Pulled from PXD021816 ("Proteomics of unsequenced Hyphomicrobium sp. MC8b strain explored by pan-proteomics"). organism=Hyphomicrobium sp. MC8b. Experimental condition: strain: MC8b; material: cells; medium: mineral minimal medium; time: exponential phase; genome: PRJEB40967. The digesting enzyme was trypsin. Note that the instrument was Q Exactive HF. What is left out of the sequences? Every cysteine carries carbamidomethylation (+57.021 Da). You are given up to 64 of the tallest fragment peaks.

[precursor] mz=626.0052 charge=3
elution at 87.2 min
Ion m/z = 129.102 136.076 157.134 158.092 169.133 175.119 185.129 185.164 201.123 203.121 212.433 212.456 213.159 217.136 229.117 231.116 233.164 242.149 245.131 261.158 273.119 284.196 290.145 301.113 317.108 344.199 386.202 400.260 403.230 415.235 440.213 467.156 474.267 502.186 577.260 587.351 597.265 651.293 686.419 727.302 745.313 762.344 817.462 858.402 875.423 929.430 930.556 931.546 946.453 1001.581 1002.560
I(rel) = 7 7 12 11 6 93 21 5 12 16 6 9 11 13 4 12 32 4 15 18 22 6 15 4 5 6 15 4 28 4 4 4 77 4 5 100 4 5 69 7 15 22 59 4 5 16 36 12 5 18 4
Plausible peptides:
* FLSNDGQLALMVLALDR, near certain, 99%
Calculated mass: 1874.9924 Da
Explained intensity: 91%
Bond coverage: 12 of 16
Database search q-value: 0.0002
Stretches of unproven order: F1-L2, S3-D5, G6-Q7
Fragment ions: y5 at 587.351, y1 at 175.119, y4 at 474.267, y6 at 686.419, y7 at 817.462, y8 at 930.556, a2 at 233.164, y3 at 403.230, y2-17 at 273.119, b7 at 762.344, int LA at 185.129, b2 at 261.158, y9 at 1001.581, b9-17 at 929.430, int MV-28 at 203.121, int LM at 245.131, y2 at 290.145, b7-17 at 745.313, y3-17 at 386.202, int LM-28 at 217.136, int LA-28 at 157.134, int MV at 231.116, int LS at 201.123, int VL at 213.159, y1-17 at 158.092, int LMV at 344.199, int VLA at 284.196, int VL-28 at 185.164, b5 at 577.260, b9 at 946.453, int SND at 317.108, b8 at 875.423, b8-17 at 858.402, int QL at 242.149, int ALMV at 415.235, int DGQ at 301.113, int LD at 229.117